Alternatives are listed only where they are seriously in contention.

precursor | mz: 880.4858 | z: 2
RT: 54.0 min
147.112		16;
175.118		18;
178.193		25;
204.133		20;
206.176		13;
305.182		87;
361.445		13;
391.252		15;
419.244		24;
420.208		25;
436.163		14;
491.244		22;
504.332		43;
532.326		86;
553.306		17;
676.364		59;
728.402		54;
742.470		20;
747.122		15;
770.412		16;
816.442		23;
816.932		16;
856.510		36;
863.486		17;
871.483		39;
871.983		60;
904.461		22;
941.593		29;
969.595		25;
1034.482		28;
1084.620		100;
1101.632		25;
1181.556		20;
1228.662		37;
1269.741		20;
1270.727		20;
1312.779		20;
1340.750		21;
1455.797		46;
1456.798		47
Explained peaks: 147.112 -> y1 +K | 204.133 -> y2 +G | 305.182 -> y3 +T | 420.208 -> y4 +D | 491.244 -> y5 +A | 676.364 -> y6 +K(cam) | 904.461 -> y8 +ID | 1228.662 -> y11 +PLN | 419.244 -> b3 +RYV | 532.326 -> b4 +L | 742.470 -> b6 +PL | 856.510 -> b7 +N | 969.595 -> b8 +I | 1084.620 -> b9 +D | 1269.741 -> b10 +K(cam) | 1340.750 -> b11 +A | 1455.797 -> b12 +D | 728.402 -> b12++ | 770.412 -> b13-NH3++ | 391.252 -> a3 | 504.332 -> a4 | 941.593 -> a8 | 1312.779 -> a11 | 871.483 -> precursor-H2O++ | 871.983 -> precursor-NH3++ | 1456.798 -> b12 isotope
Likeliest peptide: RYVLPLNIDK(cam)ADTGK (prob. 90%)
Mods: carbamidomethylation on K10
Formula: C78H130N22O24
Mass error: -3.3 ppm
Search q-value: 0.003
Source protein: Retinoid isomerohydrolase (RPE65, Q16518)
Neutral mass: 1758.957 Da

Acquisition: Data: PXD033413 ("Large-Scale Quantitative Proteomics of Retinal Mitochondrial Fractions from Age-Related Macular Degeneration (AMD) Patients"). Organism: Homo sapiens. Sample conditions: material: retinal pigment epithelium, organelle-enriched fraction; clinical group: no AMD (Minnesota Grading System stage 1). Enzymatic digestion was performed using trypsin. Recorded on Orbitrap Fusion Lumos.